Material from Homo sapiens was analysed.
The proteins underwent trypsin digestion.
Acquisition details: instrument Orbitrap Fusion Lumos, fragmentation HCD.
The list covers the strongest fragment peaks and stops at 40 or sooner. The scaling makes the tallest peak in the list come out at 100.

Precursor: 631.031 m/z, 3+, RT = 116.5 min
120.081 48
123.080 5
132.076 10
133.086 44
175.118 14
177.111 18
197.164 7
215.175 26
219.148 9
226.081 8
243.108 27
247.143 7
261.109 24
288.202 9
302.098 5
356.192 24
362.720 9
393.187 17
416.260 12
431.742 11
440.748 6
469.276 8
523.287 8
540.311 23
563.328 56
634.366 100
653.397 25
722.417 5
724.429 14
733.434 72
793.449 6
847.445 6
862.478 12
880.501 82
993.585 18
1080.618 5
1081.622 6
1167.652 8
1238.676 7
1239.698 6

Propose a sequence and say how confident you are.
* NQLLAIASSLFVAFQLR 99%

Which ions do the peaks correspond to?
120.081 F immonium, 175.118 y1, 219.148 int FV-CO, 226.081 b2-NH3, 243.108 b2, 247.143 int FV, 288.202 y2, 356.192 b3, 416.260 y3, 469.276 b4, 523.287 b5-NH3, 540.311 b5, 563.328 y4, 634.366 y5, 653.397 b6, 724.429 b7, 733.434 y6, 793.449 b8-H2O, 880.501 y7, 993.585 y8, 1080.618 y9, 1081.622 y9 isotope, 1167.652 y10, 1238.676 y11, 1239.698 b12-H2O

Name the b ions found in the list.
b2, b3, b4, b5, b6 and b7.

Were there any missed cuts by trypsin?
Missed sites: 0.

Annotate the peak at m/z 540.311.
That peak, m/z 540.311, is b5: the first 5 residues (NQLLA), charge 1+.